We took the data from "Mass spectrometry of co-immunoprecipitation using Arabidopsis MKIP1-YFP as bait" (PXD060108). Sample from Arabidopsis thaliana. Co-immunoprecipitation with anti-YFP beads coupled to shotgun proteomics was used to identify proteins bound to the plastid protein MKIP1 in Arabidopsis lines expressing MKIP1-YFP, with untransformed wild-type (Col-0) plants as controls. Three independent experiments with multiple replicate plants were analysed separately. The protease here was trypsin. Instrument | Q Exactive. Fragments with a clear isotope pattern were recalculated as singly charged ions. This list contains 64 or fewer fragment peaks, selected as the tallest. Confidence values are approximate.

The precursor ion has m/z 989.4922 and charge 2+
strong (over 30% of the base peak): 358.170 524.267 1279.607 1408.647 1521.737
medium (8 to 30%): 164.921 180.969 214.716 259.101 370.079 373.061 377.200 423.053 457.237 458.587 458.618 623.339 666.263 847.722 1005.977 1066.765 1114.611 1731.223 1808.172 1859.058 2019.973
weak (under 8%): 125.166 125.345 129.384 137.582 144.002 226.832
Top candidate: VSGNVLEGGEGENIVFTEK [0.90]
Chemical formula: C85H136N22O32 | Theoretical neutral mass: 1976.9691 Da | Precursor mass error: +0.4 ppm | Share of listed intensity explained: 59% | Bond coverage: 7 of 18 | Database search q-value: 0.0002 | Precursor neutral mass: 1976.970 Da | Residues the ladder does not order: V1-N4, G8-I14, T17-K19
Ion assignments: 1408.647 is y13, 1279.607 is y12, 524.267 is y4, 1521.737 is y14, 358.170 is b4, 377.200 is y3, 457.237 is b5, 259.101 is int SGN, 623.339 is y5